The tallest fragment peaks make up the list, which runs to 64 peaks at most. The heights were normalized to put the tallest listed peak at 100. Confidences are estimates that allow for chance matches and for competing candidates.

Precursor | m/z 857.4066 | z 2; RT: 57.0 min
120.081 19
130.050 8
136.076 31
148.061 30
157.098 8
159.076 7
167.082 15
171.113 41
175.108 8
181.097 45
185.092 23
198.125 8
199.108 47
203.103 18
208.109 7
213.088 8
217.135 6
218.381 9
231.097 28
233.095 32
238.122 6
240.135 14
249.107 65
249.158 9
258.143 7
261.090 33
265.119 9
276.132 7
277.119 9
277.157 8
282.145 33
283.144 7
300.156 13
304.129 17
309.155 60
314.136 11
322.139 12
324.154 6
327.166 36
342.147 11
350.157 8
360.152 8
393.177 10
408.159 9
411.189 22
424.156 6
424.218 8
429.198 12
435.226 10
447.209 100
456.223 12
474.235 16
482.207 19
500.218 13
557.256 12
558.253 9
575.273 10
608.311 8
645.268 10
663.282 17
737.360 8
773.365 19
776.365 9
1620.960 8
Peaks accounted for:
* 148.061 = y1 +E
* 249.107 = y2 +T
* 350.157 = y3 +T
* 447.209 = y4 +P
* 575.273 = y5 +Q
* 773.365 = y7 +PT
* 261.090 = b2 +EM
* 130.050 = y1-H2O
* 231.097 = y2-H2O
* 429.198 = y4-H2O
* 557.256 = y5-H2O
* 342.147 = b3-H2O
* 500.218 = b5-H2O
* 663.282 = b6-H2O
* 776.365 = b7-H2O
* 233.095 = a2
* 157.098 = int VG
* 159.076 = int GT
* 171.113 = int PT-CO
* 175.108 = int TT-CO
* 181.097 = int PT-H2O
* 185.092 = int TT-H2O
* 199.108 = int PT
* 203.103 = int TT
* 240.135 = int VGT-H2O
* 249.158 = int YI-CO
* 258.143 = int VGT
* 265.119 = int TY
* 277.157 = int YI
* 282.145 = int PTT-H2O
* 300.156 = int PTT
* 304.129 = int GTY-H2O
* 309.155 = int PTQ-H2O
* 322.139 = int GTY
* 327.166 = int PTQ
* 424.218 = int PTQP
* 435.226 = int GTYI
* 474.235 = int FPTQ
* 120.081 = immonium F
* 136.076 = immonium Y
Likeliest peptide: EMVGTYIFPTQPTTE, 99%
Calculated monoisotopic mass: 1712.7967 Da
Precursor error: +1.1 ppm
Explained intensity: 80%
Bonds covered: 7 of 14
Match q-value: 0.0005
Stretches of unproven order: E1-M2, V3-F8, P9-T10

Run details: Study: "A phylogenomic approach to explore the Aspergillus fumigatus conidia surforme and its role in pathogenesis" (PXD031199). Trypsin shaving of the conidial surface of four Aspergillus species (A. fumigatus, A. fischeri, A. oerlinghausenensis, A. lentulus) in resting and swollen (4 h germinated) conidia. The aim is to find surface proteins unique to A. fumigatus. Three biological replicates per species. Conditions of this sample: material: conidial surface peptides (trypsin shaving); medium: potato dextrose agar. Cleavage enzyme: trypsin. Instrument for these spectra: Q Exactive HF.